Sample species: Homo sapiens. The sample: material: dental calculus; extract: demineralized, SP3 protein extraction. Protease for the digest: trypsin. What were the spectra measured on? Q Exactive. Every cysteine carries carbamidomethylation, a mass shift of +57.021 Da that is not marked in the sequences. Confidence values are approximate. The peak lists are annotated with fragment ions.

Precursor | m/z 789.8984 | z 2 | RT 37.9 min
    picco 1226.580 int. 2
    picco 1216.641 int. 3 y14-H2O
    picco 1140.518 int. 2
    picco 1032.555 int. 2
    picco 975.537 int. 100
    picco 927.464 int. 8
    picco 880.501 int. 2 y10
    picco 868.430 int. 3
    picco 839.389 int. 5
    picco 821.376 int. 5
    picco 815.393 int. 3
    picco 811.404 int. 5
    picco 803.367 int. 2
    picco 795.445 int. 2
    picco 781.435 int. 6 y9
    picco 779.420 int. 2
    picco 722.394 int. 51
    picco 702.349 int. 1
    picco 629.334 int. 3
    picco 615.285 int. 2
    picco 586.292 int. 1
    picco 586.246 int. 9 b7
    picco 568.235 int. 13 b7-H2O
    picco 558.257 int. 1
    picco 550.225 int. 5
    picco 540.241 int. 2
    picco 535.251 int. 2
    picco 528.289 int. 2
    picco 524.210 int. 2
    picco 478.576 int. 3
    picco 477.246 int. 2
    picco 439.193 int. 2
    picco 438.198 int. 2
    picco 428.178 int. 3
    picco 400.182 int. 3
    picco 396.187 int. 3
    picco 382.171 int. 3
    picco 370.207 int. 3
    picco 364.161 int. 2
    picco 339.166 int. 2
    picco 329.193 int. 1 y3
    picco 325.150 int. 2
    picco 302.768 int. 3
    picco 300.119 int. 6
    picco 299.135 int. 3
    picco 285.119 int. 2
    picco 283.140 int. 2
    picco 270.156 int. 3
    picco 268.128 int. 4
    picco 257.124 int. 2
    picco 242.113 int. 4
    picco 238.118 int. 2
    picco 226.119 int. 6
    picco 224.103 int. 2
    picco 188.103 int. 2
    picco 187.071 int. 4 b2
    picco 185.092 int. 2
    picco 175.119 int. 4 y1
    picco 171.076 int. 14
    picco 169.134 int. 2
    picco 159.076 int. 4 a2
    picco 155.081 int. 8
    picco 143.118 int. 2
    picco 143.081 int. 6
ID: GETGPSGP(+15.99)VGPAGAVGPR (confidence 35%)
Neutral mass: 1577.782 Da